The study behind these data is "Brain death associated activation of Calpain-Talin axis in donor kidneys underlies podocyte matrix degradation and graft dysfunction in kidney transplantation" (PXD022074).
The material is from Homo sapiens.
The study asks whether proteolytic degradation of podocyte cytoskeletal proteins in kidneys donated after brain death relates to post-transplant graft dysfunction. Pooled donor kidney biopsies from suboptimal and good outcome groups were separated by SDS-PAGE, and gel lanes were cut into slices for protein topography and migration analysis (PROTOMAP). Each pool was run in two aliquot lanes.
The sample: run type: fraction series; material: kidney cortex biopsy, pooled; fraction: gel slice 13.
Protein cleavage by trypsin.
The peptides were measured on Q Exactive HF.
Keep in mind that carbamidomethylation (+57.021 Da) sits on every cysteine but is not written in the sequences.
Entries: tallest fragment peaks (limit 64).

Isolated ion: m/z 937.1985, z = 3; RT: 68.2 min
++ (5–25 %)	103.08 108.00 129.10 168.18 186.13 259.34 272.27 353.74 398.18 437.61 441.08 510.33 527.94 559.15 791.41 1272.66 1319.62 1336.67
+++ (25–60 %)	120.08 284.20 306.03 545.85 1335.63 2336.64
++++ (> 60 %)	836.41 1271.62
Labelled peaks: 791.41 (y7) | 1335.63 (y11) | 284.20 (b3) | 510.33 (b10^2) | 545.85 (b11^2) | 398.18 (internal PWN) | 120.08 (imm. F)
Candidates:
1) ALVLKQPIGVAAVITPWNFPSAM(+15.99)ITR (prob. 60%)
2) anything else (prob. 40%)